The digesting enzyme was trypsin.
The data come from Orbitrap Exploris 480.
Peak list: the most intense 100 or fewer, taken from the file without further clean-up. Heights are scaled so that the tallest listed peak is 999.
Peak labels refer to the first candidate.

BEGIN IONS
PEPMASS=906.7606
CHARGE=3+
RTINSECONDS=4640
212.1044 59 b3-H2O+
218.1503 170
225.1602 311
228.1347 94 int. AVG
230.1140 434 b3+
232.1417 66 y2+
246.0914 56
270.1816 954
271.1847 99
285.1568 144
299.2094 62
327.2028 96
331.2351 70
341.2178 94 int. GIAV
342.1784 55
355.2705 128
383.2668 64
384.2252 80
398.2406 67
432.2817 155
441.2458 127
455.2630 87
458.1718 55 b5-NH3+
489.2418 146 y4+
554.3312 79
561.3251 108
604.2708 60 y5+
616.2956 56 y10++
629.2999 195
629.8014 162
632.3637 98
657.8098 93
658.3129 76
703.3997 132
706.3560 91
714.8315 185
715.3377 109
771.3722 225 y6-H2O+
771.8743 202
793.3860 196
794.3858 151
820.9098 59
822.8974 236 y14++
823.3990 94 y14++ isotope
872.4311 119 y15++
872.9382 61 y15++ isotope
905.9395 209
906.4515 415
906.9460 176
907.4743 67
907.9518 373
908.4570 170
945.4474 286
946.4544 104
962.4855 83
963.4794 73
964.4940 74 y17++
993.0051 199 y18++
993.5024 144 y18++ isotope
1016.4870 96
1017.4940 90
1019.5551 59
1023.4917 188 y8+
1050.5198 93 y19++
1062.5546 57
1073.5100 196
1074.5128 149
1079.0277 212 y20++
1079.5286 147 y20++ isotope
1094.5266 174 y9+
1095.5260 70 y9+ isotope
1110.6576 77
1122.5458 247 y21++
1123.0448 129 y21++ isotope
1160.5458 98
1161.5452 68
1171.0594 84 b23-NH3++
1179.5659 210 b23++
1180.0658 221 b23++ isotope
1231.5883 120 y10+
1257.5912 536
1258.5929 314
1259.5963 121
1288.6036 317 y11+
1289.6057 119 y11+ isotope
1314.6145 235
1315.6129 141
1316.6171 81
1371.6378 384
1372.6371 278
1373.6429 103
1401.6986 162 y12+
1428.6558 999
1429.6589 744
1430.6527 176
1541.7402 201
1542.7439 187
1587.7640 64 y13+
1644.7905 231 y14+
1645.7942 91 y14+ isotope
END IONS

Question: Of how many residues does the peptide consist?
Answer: 26 residues.

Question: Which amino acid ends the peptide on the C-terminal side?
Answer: That is arginine (R).

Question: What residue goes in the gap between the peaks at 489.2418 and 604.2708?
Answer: For a gap of 115.0290, the match is aspartate (D), with residue mass 115.0269.

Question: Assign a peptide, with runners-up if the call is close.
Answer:
#1 TGAMNSGDGIAVGWLGHASFK(+57.02)DQEGR	90%